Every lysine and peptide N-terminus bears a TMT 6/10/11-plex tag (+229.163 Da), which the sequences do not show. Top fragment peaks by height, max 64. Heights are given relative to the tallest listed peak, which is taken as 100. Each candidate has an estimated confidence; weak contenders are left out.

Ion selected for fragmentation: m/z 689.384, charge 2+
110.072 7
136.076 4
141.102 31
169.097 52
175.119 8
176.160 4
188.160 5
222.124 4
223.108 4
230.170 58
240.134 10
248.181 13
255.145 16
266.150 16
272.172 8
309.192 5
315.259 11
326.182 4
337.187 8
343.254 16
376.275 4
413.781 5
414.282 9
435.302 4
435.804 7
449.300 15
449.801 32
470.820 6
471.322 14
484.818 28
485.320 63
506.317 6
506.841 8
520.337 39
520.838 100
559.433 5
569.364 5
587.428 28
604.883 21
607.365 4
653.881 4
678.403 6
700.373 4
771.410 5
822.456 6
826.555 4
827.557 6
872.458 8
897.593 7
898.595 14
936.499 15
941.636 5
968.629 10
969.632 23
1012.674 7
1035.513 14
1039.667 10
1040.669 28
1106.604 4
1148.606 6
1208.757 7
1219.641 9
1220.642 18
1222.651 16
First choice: LYTASGNVAPR
Confidence: 90%
Alternatives: none close
Modified residues: only the fixed ones; Molecular formula: C58[13C]4H101N16[15N]O18; Explained intensity: 21%; Bond coverage: 8 of 10; Source protein: Transmembrane protein 177 (TMEM177, F6QK19); Residues: 271-281; Observed mass: 1376.753 Da; Order taken from the database: S5-G6, V8-A9
Peak assignments:
110.072 7 ?
136.076 4 immonium Y
141.102 31 ?
169.097 52 ?
175.119 8 y1
176.160 4 ?
188.160 5 ?
222.124 4 ?
223.108 4 ?
230.170 58 tag ion
240.134 10 ?
248.181 13 ?
255.145 16 y2-NH3
266.150 16 ?
272.172 8 y2
309.192 5 ?
315.259 11 a1
326.182 4 y3-NH3
337.187 8 ?
343.254 16 b1
376.275 4 ?
413.781 5 ?
414.282 9 ?
435.302 4 ?
435.804 7 ?
449.300 15 ?
449.801 32 ?
470.820 6 ?
471.322 14 ?
484.818 28 ?
485.320 63 ?
506.317 6 b2
506.841 8 ?
520.337 39 ?
520.838 100 ?
559.433 5 ?
569.364 5 ?
587.428 28 ?
604.883 21 ?
607.365 4 b3
653.881 4 ?
678.403 6 b4
700.373 4 y7
771.410 5 y8
822.456 6 b6
826.555 4 ?
827.557 6 ?
872.458 8 y9
897.593 7 ?
898.595 14 ?
936.499 15 b7
941.636 5 ?
968.629 10 ?
969.632 23 ?
1012.674 7 ?
1035.513 14 y10
1039.667 10 ?
1040.669 28 ?
1106.604 4 b9
1148.606 6 ?
1208.757 7 ?
1219.641 9 ?
1220.642 18 ?
1222.651 16 ?

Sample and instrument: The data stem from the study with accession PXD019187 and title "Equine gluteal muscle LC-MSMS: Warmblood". The material is from Equus caballus. Enzymatic digestion was performed using trypsin. The spectra were recorded on Q Exactive HF.